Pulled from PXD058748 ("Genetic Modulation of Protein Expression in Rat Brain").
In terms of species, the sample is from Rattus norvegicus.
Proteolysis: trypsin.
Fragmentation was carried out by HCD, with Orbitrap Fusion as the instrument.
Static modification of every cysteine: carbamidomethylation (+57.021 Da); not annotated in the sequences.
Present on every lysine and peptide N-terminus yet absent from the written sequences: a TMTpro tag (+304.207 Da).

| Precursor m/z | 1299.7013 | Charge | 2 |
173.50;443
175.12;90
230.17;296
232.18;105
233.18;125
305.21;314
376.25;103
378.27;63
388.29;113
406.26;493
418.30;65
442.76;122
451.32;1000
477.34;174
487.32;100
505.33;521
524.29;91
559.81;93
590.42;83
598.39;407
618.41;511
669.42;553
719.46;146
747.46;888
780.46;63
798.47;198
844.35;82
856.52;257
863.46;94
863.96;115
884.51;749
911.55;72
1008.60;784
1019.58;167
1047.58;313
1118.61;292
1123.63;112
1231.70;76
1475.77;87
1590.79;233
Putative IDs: {"TVLEHYALEDDPLEAFK": "99%"}
Mods: only the fixed ones; Formula: C107[13C]14H186N22[15N]4O36; Precursor mass error: +0.2 ppm; Intensity explained: 82%; Cleavages seen: 15 of 16; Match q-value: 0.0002; Observed mass: 2597.388 Da; Residues whose order the peaks leave open: E9-D10
Fragment ions:
305.21,cleaved tag
378.27,a1
406.26,b1
451.32,y1
477.34,a2
487.32,b2-H2O
505.33,b2
590.42,a3
598.39,y2
618.41,b3
669.42,y3
719.46,a4
747.46,b4
780.46,y4-H2O
798.47,y4
856.52,a5
884.51,b5
911.55,y5
1008.60,y6
1019.58,a6
1047.58,b6
1118.61,b7
1123.63,y7
1231.70,b8
1475.77,b10
1590.79,b11